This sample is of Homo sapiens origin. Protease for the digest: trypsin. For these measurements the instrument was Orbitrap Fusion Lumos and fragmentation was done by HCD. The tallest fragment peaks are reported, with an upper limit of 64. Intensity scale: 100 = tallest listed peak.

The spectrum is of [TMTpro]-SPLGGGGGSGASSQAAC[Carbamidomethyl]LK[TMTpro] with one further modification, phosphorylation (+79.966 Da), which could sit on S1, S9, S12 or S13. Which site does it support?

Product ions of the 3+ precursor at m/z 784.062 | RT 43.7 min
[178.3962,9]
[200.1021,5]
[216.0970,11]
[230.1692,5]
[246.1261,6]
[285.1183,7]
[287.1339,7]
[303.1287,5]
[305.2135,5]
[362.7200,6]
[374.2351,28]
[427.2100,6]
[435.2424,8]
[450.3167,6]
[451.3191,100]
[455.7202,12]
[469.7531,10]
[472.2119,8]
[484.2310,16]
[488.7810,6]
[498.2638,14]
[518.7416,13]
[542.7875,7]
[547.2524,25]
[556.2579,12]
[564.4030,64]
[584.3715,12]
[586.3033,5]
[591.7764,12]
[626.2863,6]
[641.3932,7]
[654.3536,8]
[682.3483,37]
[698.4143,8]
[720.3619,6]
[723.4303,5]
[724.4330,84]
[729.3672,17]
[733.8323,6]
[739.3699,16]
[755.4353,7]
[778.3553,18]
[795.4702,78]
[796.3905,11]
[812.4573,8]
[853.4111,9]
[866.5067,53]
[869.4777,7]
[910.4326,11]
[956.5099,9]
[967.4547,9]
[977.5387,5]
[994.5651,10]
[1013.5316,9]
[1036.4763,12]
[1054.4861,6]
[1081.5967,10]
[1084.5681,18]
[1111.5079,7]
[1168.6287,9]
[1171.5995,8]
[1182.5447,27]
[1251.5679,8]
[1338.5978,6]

Position of the modification: S1. Written out: [TMTpro]-S[Phospho]PLGGGGGSGASSQAAC[Carbamidomethyl]LK[TMTpro]. Looking at b3 at 682.3483, b4 at 739.3699 and b5 at 796.3905, the match is with S1, not with S9. The modification must be on S1, not on S12, to fit b3 at 682.3483, b4 at 739.3699 and b11 at 1182.5447. A modification at S1 accounts for b3 at 682.3483, b4 at 739.3699 and b11 at 1182.5447, whereas one at S13 does not.

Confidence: secure, 99%
Ion assignments:
* 200.1021 = int. QA
* 216.0970 = int. SQ
* 285.1183 = int. SSQ-H2O
* 287.1339 = int. SQA
* 303.1287 = int. SSQ
* 305.2135 = cleaved tag
* 362.7200 = y3 2+
* 451.3191 = y1
* 472.2119 = b1
* 564.4030 = y2
* 584.3715 = b3-H3PO4
* 641.3932 = b4-H3PO4
* 654.3536 = a3
* 682.3483 = b3
* 698.4143 = b5-H3PO4
* 724.4330 = y3
* 739.3699 = b4
* 755.4353 = b6-H3PO4
* 795.4702 = y4
* 796.3905 = b5
* 812.4573 = b7-H3PO4
* 853.4111 = b6
* 866.5067 = y5
* 869.4777 = b8-H3PO4
* 910.4326 = b7
* 956.5099 = b9-H3PO4
* 967.4547 = b8
* 977.5387 = y6-NH3
* 994.5651 = y6
* 1013.5316 = b10-H3PO4
* 1036.4763 = b9-H2O
* 1054.4861 = b9
* 1081.5967 = y7
* 1084.5681 = b11-H3PO4
* 1111.5079 = b10
* 1168.6287 = y8
* 1171.5995 = b12-H3PO4
* 1182.5447 = b11
* 1251.5679 = b12-H2O
* 1338.5978 = b13-H2O